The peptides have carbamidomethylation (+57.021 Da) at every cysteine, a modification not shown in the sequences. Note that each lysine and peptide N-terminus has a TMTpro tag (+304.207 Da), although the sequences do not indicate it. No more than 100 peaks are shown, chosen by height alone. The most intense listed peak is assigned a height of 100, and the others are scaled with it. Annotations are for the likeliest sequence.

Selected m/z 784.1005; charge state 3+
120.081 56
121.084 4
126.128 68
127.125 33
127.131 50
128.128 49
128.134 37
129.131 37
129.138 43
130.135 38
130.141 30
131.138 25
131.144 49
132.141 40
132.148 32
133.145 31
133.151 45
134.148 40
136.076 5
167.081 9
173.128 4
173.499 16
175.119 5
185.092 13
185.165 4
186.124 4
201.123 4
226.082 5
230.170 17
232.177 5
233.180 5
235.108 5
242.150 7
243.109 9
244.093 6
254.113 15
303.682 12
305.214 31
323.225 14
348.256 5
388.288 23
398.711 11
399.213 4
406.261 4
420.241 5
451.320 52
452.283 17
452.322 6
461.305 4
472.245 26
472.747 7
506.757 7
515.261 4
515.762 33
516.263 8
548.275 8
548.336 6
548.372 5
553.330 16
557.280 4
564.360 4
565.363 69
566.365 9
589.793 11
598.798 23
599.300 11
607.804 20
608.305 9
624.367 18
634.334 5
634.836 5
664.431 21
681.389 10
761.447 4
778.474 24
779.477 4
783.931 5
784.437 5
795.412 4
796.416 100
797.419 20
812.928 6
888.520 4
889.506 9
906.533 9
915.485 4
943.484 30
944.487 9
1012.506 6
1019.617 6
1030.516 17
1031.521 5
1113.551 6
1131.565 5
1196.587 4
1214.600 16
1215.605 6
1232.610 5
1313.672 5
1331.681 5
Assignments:
451.320,y1
565.363,y2
664.431,y3
778.474,y4
906.533,y5
1019.617,y6
452.283,b1
553.330,b2
624.367,b3
681.389,b4
796.416,b5
943.484,b6
1030.516,b7
1131.565,b8
1232.610,b9
1331.681,b10
548.336,y2-NH3
761.447,y4-NH3
889.506,y5-NH3
1012.506,b7-H2O
1113.551,b8-H2O
1214.600,b9-H2O
1313.672,b10-H2O
915.485,a6
173.128,int(TV-CO)
201.123,int(TV)
235.108,int(FS)
242.150,int(IQ)
243.109,int(QN)
244.093,int(AGD)
120.081,immonium F
305.214,whole tag
126.128,tag reporter
127.125,tag reporter
127.131,tag reporter
128.128,tag reporter
128.134,tag reporter
129.131,tag reporter
129.138,tag reporter
130.135,tag reporter
130.141,tag reporter
131.138,tag reporter
131.144,tag reporter
132.141,tag reporter
132.148,tag reporter
133.145,tag reporter
133.151,tag reporter
134.148,tag reporter
121.084,immonium F isotope
452.322,y1 isotope
566.365,y2 isotope
779.477,y4 isotope
797.419,b5 isotope
944.487,b6 isotope
1031.521,b7 isotope
1215.605,b9-H2O isotope
Sequence: FTAGDFSTTVIQNVNK
Reliability: very strong, 99%
Competing matches: none in contention
Mods: only the fixed ones; Chemical formula: C93[13C]14H170N22[15N]4O32; Theoretical neutral mass: 2349.2826 Da; Precursor mass error: -1.2 ppm; Matched intensity: 76%; Source protein: V-type proton ATPase subunit D (Atp6v1d, A0A8I6A161); Position in protein: 74-89; Measured neutral mass: 2349.280 Da; Stretches of unproven order: none

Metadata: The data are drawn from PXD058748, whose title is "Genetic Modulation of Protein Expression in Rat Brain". Species sampled: Rattus norvegicus. The sample: material: whole brain. Digestion was done with trypsin. Tandem mass spectra were obtained on Orbitrap Fusion by means of HCD fragmentation.